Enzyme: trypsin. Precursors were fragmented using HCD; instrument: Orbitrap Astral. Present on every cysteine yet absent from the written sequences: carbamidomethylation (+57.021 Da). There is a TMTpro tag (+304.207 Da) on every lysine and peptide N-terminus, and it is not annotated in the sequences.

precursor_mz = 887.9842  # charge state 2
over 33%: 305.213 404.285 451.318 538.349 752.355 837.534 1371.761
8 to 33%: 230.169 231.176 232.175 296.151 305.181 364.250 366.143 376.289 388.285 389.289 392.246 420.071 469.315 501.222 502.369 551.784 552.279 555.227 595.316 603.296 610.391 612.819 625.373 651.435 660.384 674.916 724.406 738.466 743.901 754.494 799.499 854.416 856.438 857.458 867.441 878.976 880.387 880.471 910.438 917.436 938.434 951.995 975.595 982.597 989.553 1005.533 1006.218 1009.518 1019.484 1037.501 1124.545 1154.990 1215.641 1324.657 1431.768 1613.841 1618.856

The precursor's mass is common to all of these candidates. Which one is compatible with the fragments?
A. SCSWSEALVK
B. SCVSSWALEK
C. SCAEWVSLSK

SCAEWVSLSK, choice C. In terms of matched b and y ions, the counts are 4 for A, 4 for B and 11 for C.

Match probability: 99%
Fragment annotation: 305.213 (whole tag), 364.250 (a1), 392.246 (b1), 451.318 (y1), 538.349 (y2), 552.279 (b2), 595.316 (a3), 651.435 (y3), 738.466 (y4), 752.355 (b4), 837.534 (y5), 878.976 (p-H2O++), 910.438 (a5), 938.434 (b5), 1019.484 (b6-H2O), 1037.501 (b6), 1324.657 (b9)